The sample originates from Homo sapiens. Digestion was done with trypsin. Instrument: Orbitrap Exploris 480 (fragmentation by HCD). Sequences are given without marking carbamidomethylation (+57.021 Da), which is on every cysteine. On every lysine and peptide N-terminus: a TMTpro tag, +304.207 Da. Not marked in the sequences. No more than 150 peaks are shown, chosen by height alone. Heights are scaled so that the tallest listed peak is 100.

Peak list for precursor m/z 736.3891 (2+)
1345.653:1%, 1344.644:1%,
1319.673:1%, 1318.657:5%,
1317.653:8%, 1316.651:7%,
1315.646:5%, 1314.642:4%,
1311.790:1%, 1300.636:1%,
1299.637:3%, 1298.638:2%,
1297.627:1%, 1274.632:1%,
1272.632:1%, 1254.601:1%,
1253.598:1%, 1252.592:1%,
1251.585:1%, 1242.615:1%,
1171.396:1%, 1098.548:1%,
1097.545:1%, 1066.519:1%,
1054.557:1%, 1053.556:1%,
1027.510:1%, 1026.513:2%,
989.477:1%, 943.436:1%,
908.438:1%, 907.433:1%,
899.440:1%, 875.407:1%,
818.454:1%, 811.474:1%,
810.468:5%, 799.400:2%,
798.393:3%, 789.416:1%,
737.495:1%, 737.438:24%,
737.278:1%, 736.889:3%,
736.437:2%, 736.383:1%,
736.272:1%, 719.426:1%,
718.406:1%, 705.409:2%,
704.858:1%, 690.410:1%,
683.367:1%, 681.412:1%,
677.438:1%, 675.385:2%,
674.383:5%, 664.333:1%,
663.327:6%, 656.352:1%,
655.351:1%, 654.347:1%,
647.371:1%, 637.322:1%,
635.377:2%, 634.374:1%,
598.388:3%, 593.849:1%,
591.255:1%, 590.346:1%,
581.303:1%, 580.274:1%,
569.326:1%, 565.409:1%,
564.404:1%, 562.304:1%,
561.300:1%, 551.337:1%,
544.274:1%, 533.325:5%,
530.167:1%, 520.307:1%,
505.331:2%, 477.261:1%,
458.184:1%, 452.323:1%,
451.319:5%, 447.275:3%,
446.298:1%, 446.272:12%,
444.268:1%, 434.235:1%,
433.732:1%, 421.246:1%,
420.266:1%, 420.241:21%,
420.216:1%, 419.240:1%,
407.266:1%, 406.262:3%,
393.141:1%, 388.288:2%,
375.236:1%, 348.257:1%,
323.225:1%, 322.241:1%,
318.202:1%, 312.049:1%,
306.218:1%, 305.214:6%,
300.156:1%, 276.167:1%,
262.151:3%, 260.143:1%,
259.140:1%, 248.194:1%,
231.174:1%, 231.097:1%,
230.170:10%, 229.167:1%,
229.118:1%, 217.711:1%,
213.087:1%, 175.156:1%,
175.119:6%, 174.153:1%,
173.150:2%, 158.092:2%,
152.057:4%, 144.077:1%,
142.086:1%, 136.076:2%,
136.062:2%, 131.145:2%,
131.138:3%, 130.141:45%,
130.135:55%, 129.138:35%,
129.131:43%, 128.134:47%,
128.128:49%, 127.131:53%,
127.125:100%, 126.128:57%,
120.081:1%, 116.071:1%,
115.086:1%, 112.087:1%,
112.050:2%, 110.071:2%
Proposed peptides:
  TYNDIDAVTR - 0.99
Mods: only the fixed ones | Precursor error: -0.2 ppm | Matched intensity: 73% | Bonds covered: 9 of 9 | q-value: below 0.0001 | Protein: Trafficking kinesin-binding protein 1 (TRAK1, Q9UPV9) | Residues: 108-117 | Order taken from the database: none
Peak labels: 112.087 (immonium R-NH3), 126.128 (tag reporter), 127.125 (tag reporter), 127.131 (tag reporter), 128.128 (tag reporter), 128.134 (tag reporter), 129.131 (tag reporter), 129.138 (tag reporter), 130.135 (tag reporter), 130.141 (tag reporter), 131.138 (tag reporter), 131.145 (tag reporter), 136.076 (immonium Y), 158.092 (y1-NH3), 175.119 (y1), 259.140 (y2-NH3), 260.143 (y2-NH3 M+1), 276.167 (y2), 300.156 (int. IDA), 305.214 (tag ion), 306.218 (tag ion M+1), 375.236 (y3), 393.141 (int. YND), 406.262 (b1), 407.266 (b1 M+1), 446.272 (y4), 447.275 (y4 M+1), 544.274 (y5-NH3), 561.300 (y5), 569.326 (b2), 674.383 (y6), 675.385 (y6 M+1), 683.367 (b3), 789.416 (y7), 798.393 (b4), 799.400 (b4 M+1), 1026.513 (b6), 1027.510 (b6 M+1), 1066.519 (y9), 1097.545 (b7), 1098.548 (b7 M+1)